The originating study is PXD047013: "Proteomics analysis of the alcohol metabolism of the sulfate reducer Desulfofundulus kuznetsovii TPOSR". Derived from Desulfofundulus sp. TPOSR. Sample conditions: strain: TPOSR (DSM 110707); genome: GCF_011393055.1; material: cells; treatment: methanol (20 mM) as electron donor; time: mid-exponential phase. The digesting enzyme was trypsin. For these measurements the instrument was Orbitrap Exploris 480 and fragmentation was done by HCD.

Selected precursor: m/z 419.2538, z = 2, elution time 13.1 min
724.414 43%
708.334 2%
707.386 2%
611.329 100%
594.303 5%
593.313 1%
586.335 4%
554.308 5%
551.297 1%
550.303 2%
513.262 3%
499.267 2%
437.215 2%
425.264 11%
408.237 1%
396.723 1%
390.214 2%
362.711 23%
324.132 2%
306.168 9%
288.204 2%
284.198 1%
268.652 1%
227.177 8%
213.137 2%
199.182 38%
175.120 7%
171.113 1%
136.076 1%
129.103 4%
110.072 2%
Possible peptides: {"ILGEHLR": "very high"}
PTMs: none
Calculated mass: 836.4868 Da
Mass error: +7.4 ppm
Bond coverage: 6 of 6
Source protein: DNA-directed RNA polymerase subunit alpha (rpoA, A0A1M6GAI9)
Measured neutral mass: 836.493 Da
Order not fixed by the main ion series: none
Ions assigned:
| m/z | ion |
|---|---|
| 175.120 | y1 |
| 288.204 | y2 |
| 425.264 | y3 |
| 554.308 | y4 |
| 611.329 | y5 |
| 306.168 | y5++ |
| 724.414 | y6 |
| 362.711 | y6++ |
| 227.177 | b2 |
| 284.198 | b3 |
| 550.303 | b5 |
| 408.237 | y3-NH3 |
| 268.652 | y4-H2O++ |
| 593.313 | y5-H2O |
| 594.303 | y5-NH3 |
| 707.386 | y6-NH3 |
| 199.182 | a2 |
| 171.113 | int LG |
| 324.132 | int GEH |
| 437.215 | int LGEH |
| 110.072 | imm H |